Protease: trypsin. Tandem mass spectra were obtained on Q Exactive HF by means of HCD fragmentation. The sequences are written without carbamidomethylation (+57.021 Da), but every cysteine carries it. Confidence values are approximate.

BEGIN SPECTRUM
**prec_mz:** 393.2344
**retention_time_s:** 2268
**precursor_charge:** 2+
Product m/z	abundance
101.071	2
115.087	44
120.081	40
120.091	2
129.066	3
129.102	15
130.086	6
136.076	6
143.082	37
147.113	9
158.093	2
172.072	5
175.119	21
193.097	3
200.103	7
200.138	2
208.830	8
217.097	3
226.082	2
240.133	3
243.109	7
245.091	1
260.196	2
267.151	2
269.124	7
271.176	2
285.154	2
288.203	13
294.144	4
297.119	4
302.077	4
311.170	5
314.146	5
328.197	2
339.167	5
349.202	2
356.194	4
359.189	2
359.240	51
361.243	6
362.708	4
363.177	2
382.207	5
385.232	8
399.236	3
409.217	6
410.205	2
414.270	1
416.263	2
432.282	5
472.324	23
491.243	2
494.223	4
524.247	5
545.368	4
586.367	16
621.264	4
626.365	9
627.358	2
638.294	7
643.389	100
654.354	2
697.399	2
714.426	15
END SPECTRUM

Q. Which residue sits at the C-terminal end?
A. The residue is arginine (R).

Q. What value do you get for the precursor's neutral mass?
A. (m/z − 1.00728) × 2 = 784.454 Da.

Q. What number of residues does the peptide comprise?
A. 8 residues.

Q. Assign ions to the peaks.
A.
- y1 +R, 175.119
- y2 +L, 288.203
- y3 +A, 359.240
- y4 +I, 472.324
- y5 +N, 586.367
- y6 +G, 643.389
- y7 +A, 714.426
- b2 +AA, 143.082
- b3 +G, 200.103
- b4 +N, 314.146
- y1-NH3, 158.093
- y2-NH3, 271.176
- y6-NH3, 626.365
- y7-NH3, 697.399
- y7-NH3²⁺, 349.202
- b4-NH3, 297.119
- b5-H2O, 409.217
- b5-NH3, 410.205
- a2, 115.087
- AG-CO internal, 101.071
- AG internal, 129.066
- GN internal, 172.072
- AGN internal, 243.109
- GNI internal, 285.154
- AGNI internal, 356.194

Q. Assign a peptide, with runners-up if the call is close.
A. AAGNIALR
P(correct): 0.99

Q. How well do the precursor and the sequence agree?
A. The calculated value is m/z 393.2350, and the resulting error is -1.6 ppm.

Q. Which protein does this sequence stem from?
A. 3-oxoacyl-[acyl-carrier-protein] synthase 2 (BSQ49_03615, A0A3S6QND6, Liquorilactobacillus hordei), residues 141 to 148.

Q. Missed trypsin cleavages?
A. There are none.

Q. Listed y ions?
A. y1, y2, y3, y4, y5, y6 and y7.